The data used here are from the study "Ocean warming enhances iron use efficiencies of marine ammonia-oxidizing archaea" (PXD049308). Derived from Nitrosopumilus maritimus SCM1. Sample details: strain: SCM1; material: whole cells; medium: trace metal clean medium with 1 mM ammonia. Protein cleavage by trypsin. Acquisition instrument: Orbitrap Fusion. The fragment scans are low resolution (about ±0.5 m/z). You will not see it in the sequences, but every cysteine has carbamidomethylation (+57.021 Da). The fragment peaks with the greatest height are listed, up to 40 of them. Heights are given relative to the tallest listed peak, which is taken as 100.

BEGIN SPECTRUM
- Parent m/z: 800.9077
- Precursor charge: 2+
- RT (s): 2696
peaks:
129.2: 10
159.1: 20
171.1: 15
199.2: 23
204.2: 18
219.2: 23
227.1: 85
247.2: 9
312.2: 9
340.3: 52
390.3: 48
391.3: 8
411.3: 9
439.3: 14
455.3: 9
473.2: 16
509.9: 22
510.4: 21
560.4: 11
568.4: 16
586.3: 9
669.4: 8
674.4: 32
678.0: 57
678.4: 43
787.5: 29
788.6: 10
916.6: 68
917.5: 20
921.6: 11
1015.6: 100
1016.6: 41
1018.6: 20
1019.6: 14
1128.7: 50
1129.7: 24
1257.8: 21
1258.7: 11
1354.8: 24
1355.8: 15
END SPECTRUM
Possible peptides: {"DMPEIVEINGIWGK": "high"}
Modified residues: none; Molecular formula: C72H113N17O22S; Error: +2.6 ppm; Explained intensity: 67%; Protein's organism: Nitrosopumilus maritimus; Measured neutral mass: 1599.801 Da
Fragment ions: 1015.6 = y9, 916.6 = y8, 678.0 = y12++, 1128.7 = y10, 390.3 = y3, 1016.6 = y9 isotope, 674.4 = y6, 787.5 = y7, 1354.8 = y12, 1129.7 = y10 isotope, 219.2 = a2, 1257.8 = y11, 159.1 = imm W, 917.5 = y8 isotope, 204.2 = y2, 473.2 = b4, 568.4 = b5-H2O, 1355.8 = y12 isotope, 1258.7 = y11 isotope, 560.4 = y5, 788.6 = y7 isotope, 129.2 = y1-H2O, 247.2 = b2, 455.3 = b4-H2O, 586.3 = b5, 391.3 = y3 isotope